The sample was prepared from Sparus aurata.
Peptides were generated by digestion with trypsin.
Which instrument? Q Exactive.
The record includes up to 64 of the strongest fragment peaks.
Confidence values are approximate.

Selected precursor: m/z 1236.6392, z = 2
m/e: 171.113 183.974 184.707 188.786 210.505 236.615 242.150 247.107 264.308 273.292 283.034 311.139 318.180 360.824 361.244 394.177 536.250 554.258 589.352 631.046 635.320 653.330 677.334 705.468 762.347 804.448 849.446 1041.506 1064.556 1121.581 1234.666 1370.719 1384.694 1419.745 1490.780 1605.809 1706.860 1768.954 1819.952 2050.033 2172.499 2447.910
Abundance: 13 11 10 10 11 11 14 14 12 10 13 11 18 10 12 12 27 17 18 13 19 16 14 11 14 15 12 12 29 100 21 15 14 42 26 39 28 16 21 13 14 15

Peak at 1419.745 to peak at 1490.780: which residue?
The spacing comes out at 71.035. That corresponds to alanine (A), residue mass 71.037.

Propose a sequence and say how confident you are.
VAFYTALTDAGQLGPYNTDITLK
Conf.: firm

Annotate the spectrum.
[(171.113, "b2"), (242.150, "internal-QL"), (311.139, "internal-FY"), (318.180, "b3"), (361.244, "y3"), (589.352, "y5"), (635.320, "b6-H2O"), (653.330, "b6"), (804.448, "y7"), (849.446, "b8-H2O"), (1064.556, "y9"), (1121.581, "y10"), (1234.666, "y11"), (1419.745, "y13"), (1490.780, "y14"), (1605.809, "y15"), (1706.860, "y16"), (1819.952, "y17")]